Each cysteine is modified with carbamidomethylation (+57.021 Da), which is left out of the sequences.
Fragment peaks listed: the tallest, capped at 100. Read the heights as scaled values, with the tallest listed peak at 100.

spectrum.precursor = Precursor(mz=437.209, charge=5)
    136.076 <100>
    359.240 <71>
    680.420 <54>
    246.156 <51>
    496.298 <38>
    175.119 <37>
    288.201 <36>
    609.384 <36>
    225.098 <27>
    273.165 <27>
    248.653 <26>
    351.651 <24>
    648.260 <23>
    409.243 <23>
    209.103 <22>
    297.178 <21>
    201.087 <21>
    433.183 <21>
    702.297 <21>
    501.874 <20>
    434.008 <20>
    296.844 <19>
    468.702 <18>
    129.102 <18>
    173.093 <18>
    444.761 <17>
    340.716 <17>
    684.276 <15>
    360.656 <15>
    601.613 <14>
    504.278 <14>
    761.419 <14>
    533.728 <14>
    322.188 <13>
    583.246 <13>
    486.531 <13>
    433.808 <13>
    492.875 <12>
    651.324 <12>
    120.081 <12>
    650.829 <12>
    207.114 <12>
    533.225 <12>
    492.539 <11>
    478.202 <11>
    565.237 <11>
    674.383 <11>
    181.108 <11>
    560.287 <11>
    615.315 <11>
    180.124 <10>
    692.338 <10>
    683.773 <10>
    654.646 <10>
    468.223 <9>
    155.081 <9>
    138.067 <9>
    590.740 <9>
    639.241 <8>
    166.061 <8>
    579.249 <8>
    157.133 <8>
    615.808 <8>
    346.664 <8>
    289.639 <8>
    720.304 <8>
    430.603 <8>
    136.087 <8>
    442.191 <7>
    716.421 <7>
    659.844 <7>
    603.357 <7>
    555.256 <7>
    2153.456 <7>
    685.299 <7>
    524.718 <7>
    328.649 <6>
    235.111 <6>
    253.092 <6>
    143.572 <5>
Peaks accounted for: -
Suggested sequence: unidentified
Observed mass: 2181.009 Da

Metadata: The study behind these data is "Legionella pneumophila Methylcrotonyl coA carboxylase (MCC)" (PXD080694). Species listed for the study: Legionella pneumophila subsp. pneumophila and Legionella pneumophila subsp. pneumophila str. Philadelphia 1. Conditions of this sample: strain: Philadelphia 1 (ATCC 33152); extract: StrepXT affinity purification, SDS-PAGE gel band. The proteins underwent trypsin digestion. The peptides were measured on Orbitrap Exploris 240.